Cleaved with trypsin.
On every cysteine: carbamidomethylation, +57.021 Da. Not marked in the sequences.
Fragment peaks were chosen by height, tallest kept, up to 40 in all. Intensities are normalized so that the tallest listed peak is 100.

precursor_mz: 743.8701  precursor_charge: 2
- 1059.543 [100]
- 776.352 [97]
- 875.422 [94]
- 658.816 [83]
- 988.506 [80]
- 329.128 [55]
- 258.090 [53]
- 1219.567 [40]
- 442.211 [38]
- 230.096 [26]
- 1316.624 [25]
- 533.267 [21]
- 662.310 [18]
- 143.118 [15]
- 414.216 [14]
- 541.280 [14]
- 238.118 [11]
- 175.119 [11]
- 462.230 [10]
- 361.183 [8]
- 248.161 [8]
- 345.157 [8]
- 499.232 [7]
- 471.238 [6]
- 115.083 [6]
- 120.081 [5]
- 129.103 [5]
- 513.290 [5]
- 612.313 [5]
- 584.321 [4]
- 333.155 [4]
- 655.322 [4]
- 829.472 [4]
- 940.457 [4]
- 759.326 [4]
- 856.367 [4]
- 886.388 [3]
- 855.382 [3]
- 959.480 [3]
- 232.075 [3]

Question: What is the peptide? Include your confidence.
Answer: GLPCALVNEATGER
How sure: 99%

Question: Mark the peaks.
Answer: 1059.543 (y10); 776.352 (y7); 875.422 (y8); 658.816 (y12++); 988.506 (y9); 329.128 (int(PCA)); 258.090 (int(PC)); 1219.567 (y11); 442.211 (int(LPCA)); 230.096 (int(PC-CO)); 1316.624 (y12); 533.267 (y5); 662.310 (y6); 143.118 (a2); 541.280 (int(PCALV)); 175.119 (y1); 462.230 (y4); 361.183 (y3); 345.157 (int(CAL)); 499.232 (b5); 471.238 (a5); 612.313 (b6); 584.321 (a6); 655.322 (int(PCALVN)); 759.326 (y7-NH3); 232.075 (int(CA))